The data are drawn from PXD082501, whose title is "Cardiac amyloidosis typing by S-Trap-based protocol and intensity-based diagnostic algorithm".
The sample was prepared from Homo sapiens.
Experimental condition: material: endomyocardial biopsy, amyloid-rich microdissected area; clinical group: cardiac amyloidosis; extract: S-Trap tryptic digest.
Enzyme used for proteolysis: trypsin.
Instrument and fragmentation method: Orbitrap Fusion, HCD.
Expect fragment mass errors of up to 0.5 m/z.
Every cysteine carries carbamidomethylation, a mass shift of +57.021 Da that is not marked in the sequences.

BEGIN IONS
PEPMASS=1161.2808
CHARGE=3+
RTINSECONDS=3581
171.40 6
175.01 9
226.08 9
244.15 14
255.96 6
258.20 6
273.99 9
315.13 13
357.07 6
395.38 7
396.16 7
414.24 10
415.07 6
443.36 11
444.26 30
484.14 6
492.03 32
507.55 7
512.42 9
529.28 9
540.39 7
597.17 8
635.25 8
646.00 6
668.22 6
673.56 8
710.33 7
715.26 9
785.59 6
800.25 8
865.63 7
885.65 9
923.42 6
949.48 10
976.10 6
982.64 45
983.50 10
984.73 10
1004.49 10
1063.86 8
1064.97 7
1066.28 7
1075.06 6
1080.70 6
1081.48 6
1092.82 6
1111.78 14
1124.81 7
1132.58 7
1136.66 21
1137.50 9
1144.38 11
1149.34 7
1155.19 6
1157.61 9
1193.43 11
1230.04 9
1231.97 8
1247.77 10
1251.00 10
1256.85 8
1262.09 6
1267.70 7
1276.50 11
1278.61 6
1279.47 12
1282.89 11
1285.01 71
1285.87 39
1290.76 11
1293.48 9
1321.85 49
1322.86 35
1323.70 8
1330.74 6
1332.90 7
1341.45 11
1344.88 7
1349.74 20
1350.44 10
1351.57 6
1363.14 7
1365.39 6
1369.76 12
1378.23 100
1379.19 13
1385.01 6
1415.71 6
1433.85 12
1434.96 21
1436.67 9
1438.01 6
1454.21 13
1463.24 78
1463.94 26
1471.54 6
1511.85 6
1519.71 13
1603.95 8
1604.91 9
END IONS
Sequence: none found
Neutral mass: 3480.821 Da